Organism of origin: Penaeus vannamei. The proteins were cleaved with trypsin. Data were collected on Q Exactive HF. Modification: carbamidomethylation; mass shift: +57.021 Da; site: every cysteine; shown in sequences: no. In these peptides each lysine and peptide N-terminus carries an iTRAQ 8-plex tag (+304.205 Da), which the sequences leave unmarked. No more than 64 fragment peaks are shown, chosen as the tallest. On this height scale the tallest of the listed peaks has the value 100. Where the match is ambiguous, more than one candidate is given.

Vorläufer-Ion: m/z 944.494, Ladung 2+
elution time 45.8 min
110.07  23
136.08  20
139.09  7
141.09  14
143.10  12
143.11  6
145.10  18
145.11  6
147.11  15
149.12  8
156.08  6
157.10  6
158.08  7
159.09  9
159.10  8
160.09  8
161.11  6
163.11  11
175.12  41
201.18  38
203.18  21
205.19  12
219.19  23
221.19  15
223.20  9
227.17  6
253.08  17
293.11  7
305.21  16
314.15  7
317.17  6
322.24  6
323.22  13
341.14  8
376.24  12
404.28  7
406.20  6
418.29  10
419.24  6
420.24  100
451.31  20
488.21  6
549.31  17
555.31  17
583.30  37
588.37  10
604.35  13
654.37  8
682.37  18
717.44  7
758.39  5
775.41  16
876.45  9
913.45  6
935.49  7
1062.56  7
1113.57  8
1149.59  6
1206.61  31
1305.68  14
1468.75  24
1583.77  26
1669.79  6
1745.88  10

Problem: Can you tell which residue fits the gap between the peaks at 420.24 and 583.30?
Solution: The spacing comes out at 163.06. That corresponds to tyrosine (Y), residue mass 163.06.

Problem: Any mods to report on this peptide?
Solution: No modification to report.

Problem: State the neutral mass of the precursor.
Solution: 1886.973 Da, i.e. (m/z − 1.00728) × 2.

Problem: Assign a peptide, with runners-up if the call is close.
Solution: DYVGSSVTPENFLR, near certain, 99%

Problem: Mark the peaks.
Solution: 136.08 = Imm-Y; 157.10 = VG internal; 175.12 = y1; 341.14 = PEN internal; 420.24 = b1; 488.21 = PENF internal; 549.31 = y4; 555.31 = a2; 583.30 = b2; 654.37 = a3; 682.37 = b3; 758.39 = y6-NH3; 775.41 = y6; 876.45 = y7; 913.45 = b6; 935.49 = precursor-H2O^2+; 1062.56 = y9; 1113.57 = b8; 1149.59 = y10; 1206.61 = y11; 1305.68 = y12; 1468.75 = y13

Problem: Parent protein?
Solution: Tick legumain (C7M84_021507, A0A423S9E4), residues 103 to 116.

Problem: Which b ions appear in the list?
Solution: b1, b2, b3, b6 and b8.